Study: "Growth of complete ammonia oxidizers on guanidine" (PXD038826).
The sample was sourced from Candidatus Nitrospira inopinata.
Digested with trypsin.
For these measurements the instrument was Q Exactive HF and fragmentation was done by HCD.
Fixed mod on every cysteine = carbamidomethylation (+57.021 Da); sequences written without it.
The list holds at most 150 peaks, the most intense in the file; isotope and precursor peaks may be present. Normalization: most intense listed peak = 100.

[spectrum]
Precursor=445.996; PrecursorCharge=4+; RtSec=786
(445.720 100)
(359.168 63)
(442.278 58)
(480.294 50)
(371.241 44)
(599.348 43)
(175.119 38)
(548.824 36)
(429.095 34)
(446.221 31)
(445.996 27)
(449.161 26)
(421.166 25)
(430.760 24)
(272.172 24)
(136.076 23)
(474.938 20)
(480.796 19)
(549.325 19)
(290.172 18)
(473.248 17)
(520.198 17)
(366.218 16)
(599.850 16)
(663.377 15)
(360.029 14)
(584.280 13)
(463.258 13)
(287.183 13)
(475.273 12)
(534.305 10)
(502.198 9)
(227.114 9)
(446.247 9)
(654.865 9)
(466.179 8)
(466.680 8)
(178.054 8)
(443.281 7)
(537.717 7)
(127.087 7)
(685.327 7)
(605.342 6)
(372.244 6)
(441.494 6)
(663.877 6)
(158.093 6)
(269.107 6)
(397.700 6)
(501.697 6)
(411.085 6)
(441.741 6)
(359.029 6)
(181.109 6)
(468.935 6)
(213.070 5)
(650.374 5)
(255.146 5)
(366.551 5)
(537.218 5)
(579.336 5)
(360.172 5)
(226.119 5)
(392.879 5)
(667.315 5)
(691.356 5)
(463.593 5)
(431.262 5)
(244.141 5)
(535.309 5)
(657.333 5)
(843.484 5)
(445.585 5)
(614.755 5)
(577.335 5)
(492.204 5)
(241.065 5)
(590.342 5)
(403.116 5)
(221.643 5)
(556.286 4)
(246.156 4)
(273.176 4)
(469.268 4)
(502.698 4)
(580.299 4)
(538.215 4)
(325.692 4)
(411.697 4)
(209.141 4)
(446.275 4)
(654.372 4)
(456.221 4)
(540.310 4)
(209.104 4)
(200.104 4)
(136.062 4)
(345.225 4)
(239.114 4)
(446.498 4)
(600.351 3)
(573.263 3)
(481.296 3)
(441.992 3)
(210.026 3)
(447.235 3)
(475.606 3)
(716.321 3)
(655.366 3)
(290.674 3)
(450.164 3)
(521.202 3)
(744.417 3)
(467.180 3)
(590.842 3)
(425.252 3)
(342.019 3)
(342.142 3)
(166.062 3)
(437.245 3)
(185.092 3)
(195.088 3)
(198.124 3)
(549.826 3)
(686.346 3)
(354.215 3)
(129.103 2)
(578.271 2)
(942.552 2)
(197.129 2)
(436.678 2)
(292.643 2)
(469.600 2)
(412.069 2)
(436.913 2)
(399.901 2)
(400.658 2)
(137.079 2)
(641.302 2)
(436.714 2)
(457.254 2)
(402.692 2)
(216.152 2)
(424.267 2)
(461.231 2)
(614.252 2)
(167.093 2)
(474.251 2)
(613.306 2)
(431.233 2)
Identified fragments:
| m/z | ion |
|---|---|
| 136.08 | imm(Y) |
| 137.08 | imm(Y)+i |
| 158.09 | y1-NH3 |
| 175.12 | y1 |
| 197.13 | int. PV |
| 198.12 | int. PQ-CO |
| 221.64 | y4²⁺ |
| 226.12 | int. PQ |
| 227.11 | b2-NH3 |
| 239.11 | int. TH |
| 244.14 | b2 |
| 246.16 | y2 |
| 292.64 | b5²⁺ |
| 342.14 | b3-NH3 |
| 345.23 | y3 |
| 359.17 | b3 |
| 360.17 | b3+i |
| 366.22 | y9³⁺ |
| 366.55 | y9³⁺+i |
| 392.88 | b10³⁺ |
| 399.90 | y10³⁺ |
| 402.69 | b7-H2O²⁺ |
| 411.70 | b7²⁺ |
| 424.27 | y4-H2O |
| 425.25 | y4-NH3 |
| 430.76 | y7²⁺ |
| 431.23 | int. YPVA |
| 431.26 | y7²⁺+i |
| 441.49 | parent-H2O⁴⁺ |
| 441.74 | parent-NH3⁴⁺ |
| 441.99 | parent-NH3⁴⁺+i |
| 442.28 | y4 |
| 443.28 | y4+i |
| 446.00 | parent⁴⁺ |
| 446.25 | parent⁴⁺+i |
| 446.50 | parent⁴⁺+2i |
| 456.22 | b4 |
| 461.23 | b8²⁺ |
| 474.94 | y12³⁺ |
| 475.27 | y12³⁺+i |
| 475.61 | y12³⁺+2i |
| 480.29 | y8²⁺ |
| 480.80 | y8²⁺+i |
| 481.30 | y8²⁺+2i |
| 540.31 | y9-NH3²⁺ |
| 548.82 | y9²⁺ |
| 549.33 | y9²⁺+i |
| 549.83 | y9²⁺+2i |
| 556.29 | a5 |
| 580.30 | b10-NH3²⁺ |
| 584.28 | b5 |
| 590.34 | y10-H2O²⁺ |
| 590.84 | y10-H2O²⁺+i |
| 599.35 | y10²⁺ |
| 599.85 | y10²⁺+i |
| 600.35 | y10²⁺+2i |
| 605.34 | y5 |
| 654.37 | y11-H2O²⁺ |
| 654.87 | y11-NH3²⁺ |
| 655.37 | y11-NH3²⁺+i |
| 657.33 | a6 |
| 663.38 | y11²⁺ |
| 663.88 | y11²⁺+i |
| 667.32 | b6-H2O |
| 685.33 | b6 |
| 744.42 | y6-NH3 |
| 843.48 | y7-NH3 |
| 942.55 | y8-NH3 |
Sequence: SRDPQTHVVRYPVAR, 99%
Formula: C77H125N27O22
Calculated monoisotopic mass: 1779.9492 Da
Backbone bonds with an ion: 12 of 14
Protein match: Uncharacterized protein (NITINOP_0616, A0A0S4KMK7)
Protein positions: 191-205
Taxon: Candidatus Nitrospira
Observed mass: 1779.955 Da